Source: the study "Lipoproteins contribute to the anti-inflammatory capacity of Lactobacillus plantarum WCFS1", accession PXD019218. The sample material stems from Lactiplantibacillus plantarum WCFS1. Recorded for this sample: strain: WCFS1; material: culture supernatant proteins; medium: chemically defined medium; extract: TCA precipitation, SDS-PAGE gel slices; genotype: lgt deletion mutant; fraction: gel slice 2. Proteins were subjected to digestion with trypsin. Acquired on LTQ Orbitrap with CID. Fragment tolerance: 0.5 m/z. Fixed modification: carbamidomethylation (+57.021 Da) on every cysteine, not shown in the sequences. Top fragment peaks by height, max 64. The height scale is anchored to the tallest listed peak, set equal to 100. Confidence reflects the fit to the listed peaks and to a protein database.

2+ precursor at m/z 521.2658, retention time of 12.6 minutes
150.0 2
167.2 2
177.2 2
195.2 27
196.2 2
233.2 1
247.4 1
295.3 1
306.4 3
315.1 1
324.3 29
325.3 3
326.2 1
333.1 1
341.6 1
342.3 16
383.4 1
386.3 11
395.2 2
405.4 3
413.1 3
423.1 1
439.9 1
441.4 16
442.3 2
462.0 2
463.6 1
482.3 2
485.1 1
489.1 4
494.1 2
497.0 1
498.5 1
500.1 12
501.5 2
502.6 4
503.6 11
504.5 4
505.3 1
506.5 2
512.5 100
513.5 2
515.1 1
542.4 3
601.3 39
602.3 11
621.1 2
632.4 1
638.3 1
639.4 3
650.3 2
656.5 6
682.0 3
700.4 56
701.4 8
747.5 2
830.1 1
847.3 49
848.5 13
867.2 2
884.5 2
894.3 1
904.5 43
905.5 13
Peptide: HGFVTNPGGR 99%
PTMs: none
Monoisotopic mass: 1040.5152 Da
Intensity explained: 83%
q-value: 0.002
Protein: Adherence protein, chitin-binding domain (lp_1697, F9UP60)
Organism: Lactiplantibacillus plantarum
Peptide ends: one end was not made by the enzyme
Order taken from the database: P7-R10
Fragment ions: a2+ = 167.2 | b2+ = 195.2 | b3-H2O+ = 324.3 | b3+ = 342.3 | y4+ = 386.3 | b4+ = 441.4 | b4+ 13C = 442.3 | y5+ = 500.1 | parent-H2O++ = 512.5 | b5+ = 542.4 | y6+ = 601.3 | y6+ 13C = 602.3 | b6-NH3+ = 639.4 | b6+ = 656.5 | y7+ = 700.4 | y7+ 13C = 701.4 | y8+ = 847.3 | y8+ 13C = 848.5 | y9+ = 904.5 | y9+ 13C = 905.5